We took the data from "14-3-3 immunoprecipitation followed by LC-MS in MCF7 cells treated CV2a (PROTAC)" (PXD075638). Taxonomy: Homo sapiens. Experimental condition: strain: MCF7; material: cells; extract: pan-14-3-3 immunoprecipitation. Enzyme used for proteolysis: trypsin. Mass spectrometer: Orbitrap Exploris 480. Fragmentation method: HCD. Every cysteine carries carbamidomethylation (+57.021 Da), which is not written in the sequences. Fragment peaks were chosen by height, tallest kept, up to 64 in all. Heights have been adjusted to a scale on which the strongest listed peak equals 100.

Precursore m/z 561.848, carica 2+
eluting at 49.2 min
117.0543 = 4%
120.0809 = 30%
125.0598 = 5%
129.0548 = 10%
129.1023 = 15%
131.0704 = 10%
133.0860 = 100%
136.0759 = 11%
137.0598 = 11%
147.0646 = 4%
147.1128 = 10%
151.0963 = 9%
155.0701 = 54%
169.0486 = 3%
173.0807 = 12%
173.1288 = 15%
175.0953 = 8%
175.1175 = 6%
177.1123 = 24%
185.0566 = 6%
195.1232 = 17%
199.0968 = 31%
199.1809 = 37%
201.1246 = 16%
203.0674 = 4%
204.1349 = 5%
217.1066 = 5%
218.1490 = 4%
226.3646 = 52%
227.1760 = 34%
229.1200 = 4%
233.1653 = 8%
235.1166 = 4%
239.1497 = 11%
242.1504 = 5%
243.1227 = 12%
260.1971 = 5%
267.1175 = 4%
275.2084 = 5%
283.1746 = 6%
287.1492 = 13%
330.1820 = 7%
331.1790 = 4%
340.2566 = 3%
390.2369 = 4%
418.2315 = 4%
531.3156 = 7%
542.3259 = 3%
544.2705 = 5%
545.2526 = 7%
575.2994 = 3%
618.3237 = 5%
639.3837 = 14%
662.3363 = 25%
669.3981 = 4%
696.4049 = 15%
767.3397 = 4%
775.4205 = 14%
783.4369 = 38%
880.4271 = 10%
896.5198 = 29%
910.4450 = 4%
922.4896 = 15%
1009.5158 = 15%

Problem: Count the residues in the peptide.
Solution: 11 residues long.

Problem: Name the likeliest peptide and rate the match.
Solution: LLLSGPPQIGK
ID confidence: 99%

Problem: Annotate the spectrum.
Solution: 147.1128 -> y1 +K; 204.1349 -> y2 +G; 542.3259 -> y5 +PQI; 639.3837 -> y6 +P; 696.4049 -> y7 +G; 783.4369 -> y8 +S; 896.5198 -> y9 +L; 227.1760 -> b2 +LL; 340.2566 -> b3 +L; 129.1023 -> y1-H2O; 199.1809 -> a2

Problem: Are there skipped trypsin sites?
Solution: Missed cleavages: none.